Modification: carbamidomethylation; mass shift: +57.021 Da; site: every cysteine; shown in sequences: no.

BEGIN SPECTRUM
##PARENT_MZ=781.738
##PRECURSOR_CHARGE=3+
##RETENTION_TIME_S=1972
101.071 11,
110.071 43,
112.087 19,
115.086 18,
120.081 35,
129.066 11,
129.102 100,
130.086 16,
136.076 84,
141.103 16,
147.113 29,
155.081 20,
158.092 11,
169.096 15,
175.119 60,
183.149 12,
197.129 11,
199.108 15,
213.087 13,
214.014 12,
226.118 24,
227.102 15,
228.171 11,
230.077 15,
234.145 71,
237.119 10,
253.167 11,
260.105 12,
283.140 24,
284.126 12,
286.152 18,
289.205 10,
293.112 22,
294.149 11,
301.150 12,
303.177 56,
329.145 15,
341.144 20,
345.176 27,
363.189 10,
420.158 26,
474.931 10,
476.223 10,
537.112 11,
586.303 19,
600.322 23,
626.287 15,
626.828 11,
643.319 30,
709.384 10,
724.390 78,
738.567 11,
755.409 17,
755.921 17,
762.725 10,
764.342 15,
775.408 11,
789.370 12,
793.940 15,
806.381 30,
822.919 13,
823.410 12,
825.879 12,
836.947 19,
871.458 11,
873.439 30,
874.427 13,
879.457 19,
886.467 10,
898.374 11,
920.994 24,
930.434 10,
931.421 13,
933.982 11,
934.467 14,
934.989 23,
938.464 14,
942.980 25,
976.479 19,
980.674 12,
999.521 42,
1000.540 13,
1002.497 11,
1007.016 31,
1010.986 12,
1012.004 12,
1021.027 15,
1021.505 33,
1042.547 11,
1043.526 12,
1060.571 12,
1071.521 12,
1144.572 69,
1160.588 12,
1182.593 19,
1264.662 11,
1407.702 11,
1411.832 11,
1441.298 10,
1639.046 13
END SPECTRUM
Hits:
- GDGVLRTCALRPAGIYGPGEQR, probability 99%
Calculated monoisotopic mass: 2342.1913 Da; Intensity explained: 42%; Bonds covered: 15 of 21; Observed mass: 2342.192 Da
Interpreted peaks: 101.071 = immonium Q; 112.087 = immonium R-NH3; 136.076 = immonium Y; 158.092 = y1-NH3; 175.119 = y1; 226.118 = int PAG; 230.077 = b3; 284.126 = int PGE; 286.152 = y2-NH3; 301.150 = a4; 303.177 = y2; 329.145 = b4; 341.144 = int GPGE; 586.303 = y5; 600.322 = b11^2+; 626.287 = y6-NH3; 643.319 = y6; 724.390 = y20^3+; 762.725 = y21^3+; 806.381 = y7; 822.919 = y15^2+; 873.439 = y16^2+; 879.457 = b17^2+; 930.434 = b9; 942.980 = y17-NH3^2+; 976.479 = y9; 999.521 = y18-NH3^2+; 1012.004 = b20-H2O^2+; 1021.027 = b20^2+; 1043.526 = b10; 1144.572 = y11; 1182.593 = b11-NH3; 1407.702 = b14-NH3

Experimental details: Experimental condition: run type: standard. Fragmented using HCD. Source: synthetic peptides.